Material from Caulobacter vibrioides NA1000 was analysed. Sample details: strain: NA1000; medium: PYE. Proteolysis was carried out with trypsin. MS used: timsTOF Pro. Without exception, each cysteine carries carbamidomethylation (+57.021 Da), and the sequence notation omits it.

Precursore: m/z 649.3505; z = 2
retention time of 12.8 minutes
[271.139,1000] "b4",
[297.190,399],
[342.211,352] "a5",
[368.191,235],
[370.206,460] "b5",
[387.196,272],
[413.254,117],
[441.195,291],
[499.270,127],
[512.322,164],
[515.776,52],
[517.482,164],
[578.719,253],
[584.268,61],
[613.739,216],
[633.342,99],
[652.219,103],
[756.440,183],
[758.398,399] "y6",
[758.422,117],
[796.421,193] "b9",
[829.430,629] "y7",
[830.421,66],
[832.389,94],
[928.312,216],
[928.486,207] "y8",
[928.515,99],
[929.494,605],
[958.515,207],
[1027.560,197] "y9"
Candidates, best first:
- AAGAVVAQQQAQR | 90%
Modified residues: none
Molecular formula: C53H92N20O18
Share of listed intensity explained: 45%
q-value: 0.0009
Measured neutral mass: 1296.686 Da
Residues the ladder does not order: A1-A4, Q10-R13